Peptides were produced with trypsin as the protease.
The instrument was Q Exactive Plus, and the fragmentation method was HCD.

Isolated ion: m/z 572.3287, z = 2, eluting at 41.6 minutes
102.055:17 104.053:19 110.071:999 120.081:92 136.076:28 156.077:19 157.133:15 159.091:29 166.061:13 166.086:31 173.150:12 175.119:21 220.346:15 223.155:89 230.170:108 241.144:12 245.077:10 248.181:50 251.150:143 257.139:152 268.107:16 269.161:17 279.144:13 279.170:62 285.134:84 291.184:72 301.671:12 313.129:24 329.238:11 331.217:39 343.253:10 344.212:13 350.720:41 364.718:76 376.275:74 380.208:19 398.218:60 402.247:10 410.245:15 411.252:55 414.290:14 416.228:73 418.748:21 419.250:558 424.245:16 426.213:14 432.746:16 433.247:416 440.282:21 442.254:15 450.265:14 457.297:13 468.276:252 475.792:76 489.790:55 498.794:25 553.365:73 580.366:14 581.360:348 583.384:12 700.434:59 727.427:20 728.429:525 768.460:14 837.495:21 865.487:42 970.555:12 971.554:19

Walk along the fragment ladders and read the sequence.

A precursor at m/z 572.3287 with charge 2+ means a neutral mass of 1142.643 Da.

y series, read from the C-terminus, beginning at water plus a proton (19.018):
y1 166.086: +147.068 = F
y2 279.170: +113.084 = L/I
y3 416.228: +137.058 = H
Step from the last y ion to MH+: 727.42 = a gap, left open

b ions in order from the N-terminus, measured from a proton (1.007):
b1 331.217: +330.210 = T with the terminal +229.16
b2 468.276: +137.059 = H
b3 581.360: +113.084 = L/I
b4 728.429: +147.069 = F
b5 865.487: +137.058 = H
Last b ion to whole peptide (MH+, less water): 260.15 = a gap that may be F + L/I (this step gives no order)

With a calculated mass of 1142.644 Da, [+229.1629]-THIFHLF is the matched peptide. The mass differences alone cannot distinguish L from I.

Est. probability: 0.98
Annotated peaks: {"166.086": "y1", "279.170": "y2", "416.228": "y3", "331.217": "b1", "468.276": "b2", "581.360": "b3", "728.429": "b4", "364.718": "b4++", "865.487": "b5", "433.247": "b5++", "489.790": "b6++", "398.218": "y3-H2O", "450.265": "b2-H2O", "424.245": "b5-H2O++", "440.282": "a2", "553.365": "a3", "700.434": "a4", "837.495": "a5", "223.155": "int(HI-CO)", "251.150": "int(HI)", "257.139": "int(FH-CO)", "285.134": "int(FH)", "110.071": "H immonium", "120.081": "F immonium", "230.170": "tag ion"}